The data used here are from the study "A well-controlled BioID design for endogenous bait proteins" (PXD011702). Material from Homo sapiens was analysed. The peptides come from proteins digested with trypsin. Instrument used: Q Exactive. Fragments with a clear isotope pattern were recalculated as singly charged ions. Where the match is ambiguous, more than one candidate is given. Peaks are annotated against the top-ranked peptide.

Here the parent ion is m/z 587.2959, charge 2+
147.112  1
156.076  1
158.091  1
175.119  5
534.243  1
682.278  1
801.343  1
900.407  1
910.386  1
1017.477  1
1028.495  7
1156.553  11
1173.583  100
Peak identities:
mz,ion
175.119,y1 +R
1017.477,y8
801.343,b6
900.407,b7 +V
158.091,y1-NH3
1173.583,p
What it could be:
#1 RQEEEEVVR (fairly confident)
Calculated monoisotopic mass: 1172.5786 Da
Precursor error: -1.1 ppm
Intensity explained: 82%
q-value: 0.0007
Protein's organism: Homo sapiens
Order taken from the database: Q2-E6